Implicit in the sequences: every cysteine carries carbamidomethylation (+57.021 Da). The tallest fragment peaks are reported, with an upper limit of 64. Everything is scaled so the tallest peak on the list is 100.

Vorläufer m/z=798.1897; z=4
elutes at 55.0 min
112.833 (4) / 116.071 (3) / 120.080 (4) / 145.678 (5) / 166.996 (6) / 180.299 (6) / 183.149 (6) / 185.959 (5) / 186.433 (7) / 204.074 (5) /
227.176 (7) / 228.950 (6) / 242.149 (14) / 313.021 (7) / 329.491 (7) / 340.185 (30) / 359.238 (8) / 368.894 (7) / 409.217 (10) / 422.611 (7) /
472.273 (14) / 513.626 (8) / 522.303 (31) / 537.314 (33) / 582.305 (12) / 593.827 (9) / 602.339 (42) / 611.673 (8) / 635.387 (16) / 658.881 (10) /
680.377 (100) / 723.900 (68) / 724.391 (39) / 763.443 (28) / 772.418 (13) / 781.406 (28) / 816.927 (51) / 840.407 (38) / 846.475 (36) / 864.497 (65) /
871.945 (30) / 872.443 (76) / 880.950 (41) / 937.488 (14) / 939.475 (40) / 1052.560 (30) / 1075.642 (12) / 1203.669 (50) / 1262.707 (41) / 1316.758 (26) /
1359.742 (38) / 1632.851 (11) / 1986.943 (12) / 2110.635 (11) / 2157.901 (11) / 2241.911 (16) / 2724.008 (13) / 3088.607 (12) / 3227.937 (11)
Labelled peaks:
| m/z | ion |
|---|---|
| 840.407 | y_7 |
| 939.475 | y_8 |
| 1052.560 | y_9 |
| 1262.707 | y_11 |
| 1359.742 | y_12 |
| 680.377 | y_12++ |
| 723.900 | y_13++ |
| 781.406 | y_14++ |
| 1632.851 | y_15 |
| 816.927 | y_15++ |
| 880.950 | y_16++ |
| 937.488 | y_17++ |
| 409.217 | b_4 |
| 522.303 | b_5 |
| 635.387 | b_6 |
| 763.443 | b_7 |
| 864.497 | b_8 |
| 1203.669 | b_11 |
| 602.339 | b_11++ |
| 1316.758 | b_12 |
| 658.881 | b_12++ |
| 871.945 | y_16-H2O++ |
| 872.443 | y_16-NH3++ |
| 846.475 | b_8-H2O |
| 472.273 | b_9-H2O++ |
| 593.827 | b_11-NH3++ |
| 227.176 | int. IL |
| 242.149 | int. LQ |
| 340.185 | int. PIE |
Peptide call: ALSHILQTPIEIIQADSPPIIVGEEYSKK [almost certain]
Modified residues: none; Calculated monoisotopic mass: 3188.7333 Da; Error: -1.1 ppm; Explained intensity: 77%; Taxon: Homo sapiens; Residues the ladder does not order: A1-H4, P9-E11, P19-I20, G23-K29

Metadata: Organism of origin: Homo sapiens. The proteins had been digested by trypsin. MS/MS fragmentation: HCD.